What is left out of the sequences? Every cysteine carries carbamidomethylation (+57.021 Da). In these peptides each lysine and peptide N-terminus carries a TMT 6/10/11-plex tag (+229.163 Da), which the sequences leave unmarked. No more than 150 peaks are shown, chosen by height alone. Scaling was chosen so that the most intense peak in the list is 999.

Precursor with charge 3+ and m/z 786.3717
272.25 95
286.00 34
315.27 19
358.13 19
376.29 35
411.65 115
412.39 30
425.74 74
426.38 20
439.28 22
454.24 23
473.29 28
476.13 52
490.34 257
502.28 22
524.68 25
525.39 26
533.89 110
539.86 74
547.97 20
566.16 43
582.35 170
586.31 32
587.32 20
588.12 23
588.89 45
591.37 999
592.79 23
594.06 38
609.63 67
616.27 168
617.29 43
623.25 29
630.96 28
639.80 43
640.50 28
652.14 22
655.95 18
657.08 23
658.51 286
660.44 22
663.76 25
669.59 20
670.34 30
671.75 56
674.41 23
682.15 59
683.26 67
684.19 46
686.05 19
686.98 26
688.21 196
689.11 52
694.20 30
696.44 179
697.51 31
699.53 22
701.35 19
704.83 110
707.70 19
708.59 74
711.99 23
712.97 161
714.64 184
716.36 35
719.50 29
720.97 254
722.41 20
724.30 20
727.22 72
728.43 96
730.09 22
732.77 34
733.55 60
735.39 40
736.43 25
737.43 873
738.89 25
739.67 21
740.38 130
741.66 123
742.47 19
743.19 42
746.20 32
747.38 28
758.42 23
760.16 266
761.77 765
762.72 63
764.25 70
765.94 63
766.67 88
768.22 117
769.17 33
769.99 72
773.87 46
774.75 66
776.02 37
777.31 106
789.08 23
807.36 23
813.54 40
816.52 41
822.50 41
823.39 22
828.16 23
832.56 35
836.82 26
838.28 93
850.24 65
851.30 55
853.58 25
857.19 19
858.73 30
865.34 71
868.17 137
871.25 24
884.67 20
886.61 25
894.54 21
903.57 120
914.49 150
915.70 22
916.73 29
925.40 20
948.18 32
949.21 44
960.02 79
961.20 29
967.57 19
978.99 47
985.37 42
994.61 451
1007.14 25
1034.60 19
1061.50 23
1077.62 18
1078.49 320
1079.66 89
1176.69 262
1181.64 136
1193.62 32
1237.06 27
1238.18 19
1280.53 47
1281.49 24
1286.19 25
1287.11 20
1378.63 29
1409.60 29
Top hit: QGSNPHESDPLQGSAALS(ph)PR 0.99
Precursor mass error: -3.3 ppm
Intensity explained: 31%
Source protein: Homeobox protein DLX-6 (DLX6, P56179)
Position in protein: 110-129
Residues the ladder does not order: Q1-S3, P5-E7, P10-Q12, G13-A15, P19-R20
Labelled peaks:
m/z 272.25: y2
m/z 439.28: y3
m/z 454.24: y4-H3PO4
m/z 490.34: b7²⁺
m/z 502.28: b3
m/z 525.39: y5-H3PO4
m/z 533.89: b8²⁺
m/z 591.37: b9²⁺
m/z 616.27: b4
m/z 617.29: b4 13C
m/z 623.25: y5
m/z 696.44: b11²⁺ or b5-NH3
m/z 740.38: y8-H3PO4
m/z 760.16: b12²⁺
m/z 838.28: y8
m/z 868.17: b15²⁺
m/z 903.57: b16²⁺
m/z 994.61: b18-H3PO4²⁺
m/z 1176.69: y11
m/z 1181.64: b9
m/z 1193.62: y12-H3PO4
m/z 1378.63: y13

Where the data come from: Species sampled: Homo sapiens. The digestion used trypsin. Mass spectrometer: Orbitrap Fusion Lumos. Fragmentation method: CID. The fragment scans are low resolution (about ±0.5 m/z).